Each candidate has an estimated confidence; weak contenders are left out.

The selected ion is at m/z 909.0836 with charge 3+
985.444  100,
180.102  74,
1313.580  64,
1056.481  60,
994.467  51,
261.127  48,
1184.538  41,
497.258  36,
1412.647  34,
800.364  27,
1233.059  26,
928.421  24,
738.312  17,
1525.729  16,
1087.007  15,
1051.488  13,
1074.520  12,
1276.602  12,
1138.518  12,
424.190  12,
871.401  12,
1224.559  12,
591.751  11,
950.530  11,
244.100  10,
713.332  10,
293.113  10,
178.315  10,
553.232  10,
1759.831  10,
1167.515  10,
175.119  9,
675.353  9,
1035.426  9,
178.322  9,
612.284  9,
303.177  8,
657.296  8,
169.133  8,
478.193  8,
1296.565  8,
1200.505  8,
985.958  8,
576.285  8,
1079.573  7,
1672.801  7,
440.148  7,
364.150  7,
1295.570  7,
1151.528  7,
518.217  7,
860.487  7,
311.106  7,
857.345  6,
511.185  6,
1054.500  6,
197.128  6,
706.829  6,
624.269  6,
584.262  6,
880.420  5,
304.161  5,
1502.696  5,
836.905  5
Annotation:
175.119 y1
303.177 y2
497.258 y4
612.284 y5
713.332 y6
800.364 y7
871.401 y8
928.421 y9
985.444 y10
1056.481 y11
1184.538 y12
657.296 y13^2+
706.829 y14^2+
1525.729 y15
1672.801 y16
836.905 y16^2+
1759.831 y17
880.420 y17^2+
994.467 y19^2+
1051.488 y20^2+
1087.007 y21^2+
1151.528 y22^2+
1233.059 y23^2+
261.127 b2
424.190 b3
553.232 b4
624.269 b5
738.312 b6
1200.505 b10
1313.580 b11
1412.647 b12
1167.515 y12-17
584.262 y12-17^2+
985.958 y19-17^2+
197.128 b2-64
1035.426 b9-18
1295.570 b11-18
1296.565 b11-17
293.113 int YE
311.106 int M(ox)Y
364.150 int YEA
440.148 int M(ox)YE
478.193 int YEAN
511.185 int M(ox)YEA
576.285 int PMSFL
675.353 int PMSFLV
Leading candidate: LM(ox)YEANPMSFLVEQAGGASTDGHQR
Match probability: 0.99
Chemical formula: C115H177N33O40S2
Mass error: +0.6 ppm
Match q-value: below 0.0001
Observed mass: 2724.229 Da
Order not fixed by the main ion series: L1-M2, P7-M8, G22-H23

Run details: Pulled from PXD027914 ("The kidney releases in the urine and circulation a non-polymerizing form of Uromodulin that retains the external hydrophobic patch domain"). Recorded for this sample: organism: Homo sapiens; method: Orbitrap Fusion Lumos, trypsin digest, EThcD. The proteins underwent trypsin digestion. The method of fragmentation was HCD.